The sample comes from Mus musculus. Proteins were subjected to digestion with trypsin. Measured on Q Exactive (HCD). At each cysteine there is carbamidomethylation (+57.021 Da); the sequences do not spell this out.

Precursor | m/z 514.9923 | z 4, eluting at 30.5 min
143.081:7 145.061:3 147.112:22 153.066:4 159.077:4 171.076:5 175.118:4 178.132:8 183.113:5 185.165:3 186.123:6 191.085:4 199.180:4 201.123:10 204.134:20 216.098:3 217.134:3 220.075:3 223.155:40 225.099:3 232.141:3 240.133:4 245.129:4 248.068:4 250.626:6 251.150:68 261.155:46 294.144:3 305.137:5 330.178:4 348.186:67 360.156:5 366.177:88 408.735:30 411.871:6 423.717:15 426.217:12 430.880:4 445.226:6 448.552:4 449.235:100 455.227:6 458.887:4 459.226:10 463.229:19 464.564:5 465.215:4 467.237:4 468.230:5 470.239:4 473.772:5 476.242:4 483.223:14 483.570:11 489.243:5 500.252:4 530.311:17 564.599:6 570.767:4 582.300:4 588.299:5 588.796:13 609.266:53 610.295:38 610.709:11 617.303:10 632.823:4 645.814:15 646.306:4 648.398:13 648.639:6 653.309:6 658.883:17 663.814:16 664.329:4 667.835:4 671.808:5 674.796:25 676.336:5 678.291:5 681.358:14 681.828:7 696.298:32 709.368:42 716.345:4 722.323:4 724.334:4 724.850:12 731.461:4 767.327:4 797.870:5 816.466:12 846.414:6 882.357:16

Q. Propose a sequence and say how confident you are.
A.
1. HLDPFVHSK(gg)DASCTSGGK (very strong, 99%)

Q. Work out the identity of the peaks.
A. y1 at 147.112; y2 at 204.134; y3 at 261.155; y4 at 348.186; y5 at 449.235; y6 at 609.266; y6(2+) at 305.137; y7 at 696.298; y8 at 767.327; y9 at 882.357; y12(2+) at 674.796; y13(2+) at 724.334; y13(3+) at 483.223; y14(2+) at 797.870; y15(3+) at 564.599; b2 at 251.150; b3 at 366.177; b4 at 463.229; b5 at 610.295; b6 at 709.368; b7 at 846.414; b7(2+) at 423.717; b8(2+) at 467.237; b9(2+) at 588.299; b10(2+) at 645.814; b10(3+) at 430.880; b12(2+) at 724.850; b12(3+) at 483.570; y2-H2O at 186.123; y4-H2O at 330.178; y7-H2O at 678.291; b4-H2O at 445.226; b12-NH3(2+) at 716.345; a2 at 223.155; a5 at 582.300; int(SG) at 145.061; int(AS) at 159.077; int(PF-CO) at 217.134; int(SC-CO) at 220.075; int(HS) at 225.099; int(PF) at 245.129; int(SC) at 248.068; int(DPF) at 360.156; int(DPFV) at 459.226

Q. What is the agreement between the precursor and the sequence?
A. Compared with the calculated m/z (514.9931), the error amounts to -1.5 ppm.